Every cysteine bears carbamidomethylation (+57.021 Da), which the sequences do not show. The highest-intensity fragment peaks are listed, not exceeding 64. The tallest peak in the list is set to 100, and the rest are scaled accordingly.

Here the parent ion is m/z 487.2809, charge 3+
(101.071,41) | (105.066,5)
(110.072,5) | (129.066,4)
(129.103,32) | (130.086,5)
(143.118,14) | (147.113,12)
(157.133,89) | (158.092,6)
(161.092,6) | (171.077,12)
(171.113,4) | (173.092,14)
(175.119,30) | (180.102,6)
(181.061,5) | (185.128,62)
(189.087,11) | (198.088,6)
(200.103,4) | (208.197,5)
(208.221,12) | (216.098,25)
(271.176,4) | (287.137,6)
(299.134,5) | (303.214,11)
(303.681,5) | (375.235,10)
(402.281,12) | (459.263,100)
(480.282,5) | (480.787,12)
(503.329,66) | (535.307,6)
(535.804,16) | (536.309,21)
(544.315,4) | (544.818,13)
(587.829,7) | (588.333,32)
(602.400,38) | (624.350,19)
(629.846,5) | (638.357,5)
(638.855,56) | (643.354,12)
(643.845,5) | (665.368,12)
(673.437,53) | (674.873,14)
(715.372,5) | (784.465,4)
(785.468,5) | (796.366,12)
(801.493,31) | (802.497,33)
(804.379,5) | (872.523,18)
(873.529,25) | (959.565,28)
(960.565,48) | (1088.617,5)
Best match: LATSQSAQAVTVRK, confident
Formula: C61H110N20O21
Monoisotopic mass: 1458.8154 Da
Precursor error: +3.7 ppm
Explained intensity: 58%
Cleavages seen: 12 of 13
Observed mass: 1458.821 Da
Ions assigned:
101.071: Q immonium
129.103: y1-H2O
130.086: y1-NH3
143.118: internal AV-CO
147.113: y1
157.133: a2
161.092: internal TS-CO
171.077: internal TS-H2O
171.113: internal AV
173.092: internal AT
185.128: b2
189.087: internal TS
198.088: internal SQ-H2O
200.103: internal AQ
216.098: internal SQ
287.137: internal QSA
303.214: y2
402.281: y3
480.282: y9(2+)
503.329: y4
535.307: y10-H2O(2+)
535.804: y10-NH3(2+)
536.309: y10-NH3(2+) iso1
544.315: y10(2+)
587.829: y11(2+)
602.400: y5
629.846: y12-NH3(2+)
638.357: y12(2+)
665.368: y13-NH3(2+)
673.437: y6
784.465: y7-NH3
801.493: y7
872.523: y8
959.565: y9

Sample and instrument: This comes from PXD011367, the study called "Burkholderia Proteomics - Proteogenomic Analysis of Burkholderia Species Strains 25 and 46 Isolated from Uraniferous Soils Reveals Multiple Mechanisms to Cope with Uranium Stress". The sample was sourced from Burkholderia sp. H5.7(2011). Two Burkholderia strains isolated from uranium-contaminated soil were grown in microcosms with or without uranyl nitrate to study how they cope with uranium stress. Cell proteomes from treated and untreated cultures at day 1, the time of maximum uranium depletion, were compared by label-free shotgun proteomics alongside genome sequencing. The sample: strain: SRS-46; genome: SAMN08567954; material: cells; treatment: uranyl nitrate; dose: 1000 µM uranium; time: 1 day; medium: 4 M medium with 0.04% yeast extract. Protein cleavage by trypsin. Run on Q Exactive.